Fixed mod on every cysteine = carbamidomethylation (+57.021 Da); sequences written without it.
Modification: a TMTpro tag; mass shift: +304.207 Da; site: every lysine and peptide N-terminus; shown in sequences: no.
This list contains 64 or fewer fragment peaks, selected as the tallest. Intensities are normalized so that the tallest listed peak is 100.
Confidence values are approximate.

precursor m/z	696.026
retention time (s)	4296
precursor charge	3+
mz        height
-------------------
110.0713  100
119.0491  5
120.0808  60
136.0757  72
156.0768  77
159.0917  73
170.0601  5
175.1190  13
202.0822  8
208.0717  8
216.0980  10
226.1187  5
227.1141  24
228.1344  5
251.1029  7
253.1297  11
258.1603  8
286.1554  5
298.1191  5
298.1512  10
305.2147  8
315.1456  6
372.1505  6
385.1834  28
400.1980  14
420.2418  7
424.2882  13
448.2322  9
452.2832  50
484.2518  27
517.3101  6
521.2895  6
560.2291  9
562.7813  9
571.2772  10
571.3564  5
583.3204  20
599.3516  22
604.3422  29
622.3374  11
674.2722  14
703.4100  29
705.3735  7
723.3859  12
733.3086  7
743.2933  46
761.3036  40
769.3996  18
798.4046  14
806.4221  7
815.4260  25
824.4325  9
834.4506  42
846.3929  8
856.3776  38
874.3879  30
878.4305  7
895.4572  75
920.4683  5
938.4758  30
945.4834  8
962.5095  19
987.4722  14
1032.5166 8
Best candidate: DTTTTNWQMVSATVAR - almost certain, 99%
Mods: only the fixed ones
Matched intensity: 25%
Bond coverage: 12 of 15
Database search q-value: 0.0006
Organism: Mus musculus
Observed mass: 2085.056 Da
Residues the ladder does not order: A12-A15
Peak labels: 159.0917: immonium W, 175.1190: y1, 305.2147: intact tag, 420.2418: b1, 517.3101: y5, 521.2895: b2, 560.2291: NWQM internal, 604.3422: y6, 622.3374: b3, 703.4100: y7, 705.3735: b4-H2O, 723.3859: b4, 806.4221: b5-H2O, 824.4325: b5, 834.4506: y8, 920.4683: b6-H2O, 938.4758: b6, 945.4834: y9-NH3, 962.5095: y9

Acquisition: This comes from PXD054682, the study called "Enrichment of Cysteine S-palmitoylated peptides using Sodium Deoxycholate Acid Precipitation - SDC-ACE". Organisms in this study: Acyrthosiphon pisum and Mus musculus. Experimental condition: material: tissue membrane protein fraction (pooled TMT mix of six tissues); tmt channels: kidney, heart, brain, liver, brown adipose tissue, white adipose tissue (2 replicates each), tissue mixture; extract: SDC-ACE enriched de-palmitoylated peptides; method: TMTpro labelling, high pH RP fractionation, Orbitrap Exploris 480, HCD; fraction: high pH fraction 04. The digesting enzyme was trypsin. Fragmentation = HCD.